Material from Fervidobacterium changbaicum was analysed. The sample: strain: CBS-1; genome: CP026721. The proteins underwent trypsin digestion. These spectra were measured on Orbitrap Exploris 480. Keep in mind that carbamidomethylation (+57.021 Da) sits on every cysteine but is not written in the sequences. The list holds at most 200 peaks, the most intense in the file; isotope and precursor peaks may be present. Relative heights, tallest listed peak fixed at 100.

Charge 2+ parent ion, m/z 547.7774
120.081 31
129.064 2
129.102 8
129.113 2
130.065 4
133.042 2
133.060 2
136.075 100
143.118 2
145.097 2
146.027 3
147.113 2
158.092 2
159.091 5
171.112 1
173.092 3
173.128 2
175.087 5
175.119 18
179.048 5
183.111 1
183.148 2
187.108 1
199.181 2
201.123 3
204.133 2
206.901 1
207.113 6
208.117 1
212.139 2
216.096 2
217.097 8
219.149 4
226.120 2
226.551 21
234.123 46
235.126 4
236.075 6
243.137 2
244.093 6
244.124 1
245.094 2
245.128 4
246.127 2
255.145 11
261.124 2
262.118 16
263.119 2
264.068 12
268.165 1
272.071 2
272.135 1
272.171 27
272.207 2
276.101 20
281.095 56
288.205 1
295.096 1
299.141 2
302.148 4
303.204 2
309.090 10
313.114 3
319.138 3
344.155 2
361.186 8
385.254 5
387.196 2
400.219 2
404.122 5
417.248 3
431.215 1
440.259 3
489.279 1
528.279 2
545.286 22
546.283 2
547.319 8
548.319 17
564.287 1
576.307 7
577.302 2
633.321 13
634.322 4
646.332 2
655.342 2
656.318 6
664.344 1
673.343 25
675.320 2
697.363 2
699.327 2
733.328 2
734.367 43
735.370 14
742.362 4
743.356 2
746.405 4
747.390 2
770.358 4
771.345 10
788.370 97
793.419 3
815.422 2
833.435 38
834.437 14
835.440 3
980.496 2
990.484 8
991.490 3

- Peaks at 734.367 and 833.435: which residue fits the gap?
  The observed gap, 99.068, agrees with the residue mass of valine (V), 99.068.

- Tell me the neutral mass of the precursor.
  1093.540 Da, where the mass equals 2 times (m/z − 1.00728).

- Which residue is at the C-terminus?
  The residue is arginine (R).

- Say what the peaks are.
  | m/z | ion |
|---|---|
| 120.081 | imm(F) |
| 129.113 | imm(R) |
| 158.092 | y1-NH3 |
| 175.119 | y1 |
| 234.123 | a2 |
| 235.126 | a2 M+1 |
| 262.118 | b2 |
| 263.119 | b2 M+1 |
| 361.186 | b3 |
| 400.219 | y3-NH3 |
| 417.248 | y3 |
| 431.215 | int. TSEL |
| 528.279 | y4-H2O |
| 633.321 | y5 |
| 634.322 | y5 M+1 |
| 734.367 | y6 |
| 735.370 | y6 M+1 |
| 815.422 | y7-H2O |
| 833.435 | y7 |
| 834.437 | y7 M+1 |
| 835.440 | y7 M+2 |
| 980.496 | y8 |

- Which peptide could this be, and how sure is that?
  - NFVTSELER, near certain, 99%